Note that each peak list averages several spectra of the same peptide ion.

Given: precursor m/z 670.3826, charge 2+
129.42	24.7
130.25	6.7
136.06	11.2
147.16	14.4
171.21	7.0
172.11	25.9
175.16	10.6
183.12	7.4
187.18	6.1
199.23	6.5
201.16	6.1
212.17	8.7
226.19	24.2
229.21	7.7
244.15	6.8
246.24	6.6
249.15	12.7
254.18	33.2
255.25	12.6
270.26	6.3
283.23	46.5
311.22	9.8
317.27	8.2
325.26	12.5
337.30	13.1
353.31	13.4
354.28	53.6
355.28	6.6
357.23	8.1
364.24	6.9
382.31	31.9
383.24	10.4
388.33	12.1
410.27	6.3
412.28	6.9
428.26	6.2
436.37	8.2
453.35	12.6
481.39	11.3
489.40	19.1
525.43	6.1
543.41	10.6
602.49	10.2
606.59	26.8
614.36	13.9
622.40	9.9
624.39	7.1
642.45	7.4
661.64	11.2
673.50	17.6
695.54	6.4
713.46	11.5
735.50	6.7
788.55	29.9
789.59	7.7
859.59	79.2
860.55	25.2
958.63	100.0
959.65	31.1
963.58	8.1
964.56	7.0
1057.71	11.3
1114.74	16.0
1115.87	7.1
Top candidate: AGPGVVADAITAAVK (99%)
Calculated mass: 1338.7507 Da; Share of listed intensity explained: 64%; Stretches of unproven order: A1-G2
Interpreted peaks: 147.16 = y1 +K; 246.24 = y2 +V; 317.27 = y3 +A; 388.33 = y4 +A; 489.40 = y5 +T; 602.49 = y6 +I; 673.50 = y7 +A; 337.30 = y7++; 788.55 = y8 +D; 859.59 = y9 +A; 958.63 = y10 +V; 1057.71 = y11 +V; 1114.74 = y12 +G; 606.59 = y13++ +P; 226.19 = b3 +AGP; 283.23 = b4 +G; 382.31 = b5 +V; 481.39 = b6 +V; 229.21 = y2-NH3; 364.24 = b5-H2O; 354.28 = a5; 453.35 = a6; 661.64 = prec-H2O++; 383.24 = b5 isotope; 789.59 = y8 isotope; 860.55 = y9 isotope; 959.65 = y10 isotope; 1115.87 = y12 isotope

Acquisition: This one is from Zea mays. The fragments were produced by HCD. Expect fragment mass errors of up to 0.5 m/z.